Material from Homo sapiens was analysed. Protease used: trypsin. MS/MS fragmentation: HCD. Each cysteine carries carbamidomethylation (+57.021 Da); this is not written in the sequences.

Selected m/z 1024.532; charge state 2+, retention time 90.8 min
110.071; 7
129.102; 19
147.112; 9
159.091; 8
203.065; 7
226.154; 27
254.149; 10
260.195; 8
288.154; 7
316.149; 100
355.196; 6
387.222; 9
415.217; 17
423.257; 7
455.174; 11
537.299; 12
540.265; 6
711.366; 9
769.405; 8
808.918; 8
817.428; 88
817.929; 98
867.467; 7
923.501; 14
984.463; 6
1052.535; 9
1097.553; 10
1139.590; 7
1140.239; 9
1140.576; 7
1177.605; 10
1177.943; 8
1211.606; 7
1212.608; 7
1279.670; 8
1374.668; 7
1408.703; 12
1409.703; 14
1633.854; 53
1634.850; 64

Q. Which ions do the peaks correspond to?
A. 129.102 is y1-H2O, 147.112 is y1, 159.091 is imm W, 203.065 is b2, 226.154 is int PK, 260.195 is y2, 288.154 is a3, 316.149 is b3, 355.196 is int PKE, 387.222 is a4, 415.217 is b4, 423.257 is y3, 537.299 is y4, 711.366 is int PKENLE, 769.405 is b7, 808.918 is y13-NH3^2+, 817.428 is y13^2+, 817.929 is y13^2+ iso1, 923.501 is y7, 1052.535 is y8, 1212.608 is b11, 1279.670 is y10, 1408.703 is y11, 1409.703 is y11 iso1, 1633.854 is y13, 1634.850 is y13 iso1

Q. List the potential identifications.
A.
* SDLVPKENLESWLNYLK (prob. 99%)

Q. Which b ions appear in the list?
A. b2, b3, b4, b7 and b11.

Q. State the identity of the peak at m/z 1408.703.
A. m/z 1408.703 represents y11, namely the last 11 residues (ENLESWLNYLK), charge 1+.

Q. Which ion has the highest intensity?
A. m/z 316.149, ion b3, the first 3 residues (SDL), charge 1+.